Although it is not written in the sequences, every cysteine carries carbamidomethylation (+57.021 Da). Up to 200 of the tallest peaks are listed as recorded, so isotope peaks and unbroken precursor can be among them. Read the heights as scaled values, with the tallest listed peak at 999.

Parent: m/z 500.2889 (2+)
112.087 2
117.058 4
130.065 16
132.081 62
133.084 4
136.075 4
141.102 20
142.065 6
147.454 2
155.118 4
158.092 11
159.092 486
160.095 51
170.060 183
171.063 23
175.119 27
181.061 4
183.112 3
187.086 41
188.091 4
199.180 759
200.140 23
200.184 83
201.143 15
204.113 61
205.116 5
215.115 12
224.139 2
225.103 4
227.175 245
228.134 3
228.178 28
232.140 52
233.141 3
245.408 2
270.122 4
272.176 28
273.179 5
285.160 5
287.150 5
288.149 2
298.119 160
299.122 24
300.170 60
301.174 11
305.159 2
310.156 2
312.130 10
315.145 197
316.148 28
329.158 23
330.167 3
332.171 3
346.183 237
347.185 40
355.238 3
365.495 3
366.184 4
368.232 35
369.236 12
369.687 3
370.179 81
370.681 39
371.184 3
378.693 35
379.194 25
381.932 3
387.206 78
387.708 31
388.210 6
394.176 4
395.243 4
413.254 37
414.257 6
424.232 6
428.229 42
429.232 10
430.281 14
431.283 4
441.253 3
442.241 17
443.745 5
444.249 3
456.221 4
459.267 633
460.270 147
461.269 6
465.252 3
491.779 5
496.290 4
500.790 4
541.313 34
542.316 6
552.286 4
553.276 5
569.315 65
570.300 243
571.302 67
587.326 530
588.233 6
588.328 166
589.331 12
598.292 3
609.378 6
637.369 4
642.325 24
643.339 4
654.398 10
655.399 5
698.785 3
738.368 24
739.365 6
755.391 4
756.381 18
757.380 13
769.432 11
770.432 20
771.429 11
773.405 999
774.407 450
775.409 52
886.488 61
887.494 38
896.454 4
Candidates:
1. LLWQLNGR - 0.99
Modified residues: none
Monoisotopic mass: 998.5661 Da
Error: -2.9 ppm
Share of listed intensity explained: 85%
Backbone bonds with an ion: 7 of 7
Observed mass: 998.563 Da
Interpreted peaks: 112.087 is Imm-R-17, 158.092 is y1-17, 159.092 is Imm-W, 160.095 is Imm-W 13C, 175.119 is y1, 199.180 is a2, 200.140 is internal-LN-28, 200.184 is a2 13C, 215.115 is y2-17, 227.175 is b2, 228.134 is internal-LN, 228.178 is b2 13C, 232.140 is y2, 233.141 is y2 13C, 272.176 is internal-LW-28, 273.179 is internal-LW-28 13C, 287.150 is internal-WQ-28, 300.170 is internal-LW, 301.174 is internal-LW 13C, 315.145 is internal-WQ, 316.148 is internal-WQ 13C, 329.158 is y3-17, 346.183 is y3, 347.185 is y3 13C, 378.693 is y6-17^2+, 379.194 is y6-17^2+ 13C, 387.206 is y6^2+, 387.708 is y6^2+ 13C, 388.210 is y6^2+ 13C2, 395.243 is b3-18, 413.254 is b3, 414.257 is b3 13C, 428.229 is internal-LWQ, 429.232 is internal-LWQ 13C, 442.241 is y4-17, 443.745 is y7^2+, 444.249 is y7^2+ 13C, 459.267 is y4, 460.270 is y4 13C, 461.269 is y4 13C2, 491.779 is parent-17^2+, 541.313 is b4, 542.316 is b4 13C, 570.300 is y5-17, 571.302 is y5-17 13C, 587.326 is y5, 588.328 is y5 13C, 589.331 is y5 13C2, 637.369 is b5-17, 654.398 is b5, 655.399 is b5 13C, 756.381 is y6-17, 757.380 is y6-17 13C, 773.405 is y6, 774.407 is y6 13C, 775.409 is y6 13C2, 886.488 is y7, 887.494 is y7 13C

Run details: organism=Homo sapiens. The proteins were cleaved with trypsin. How were the ions fragmented? By HCD.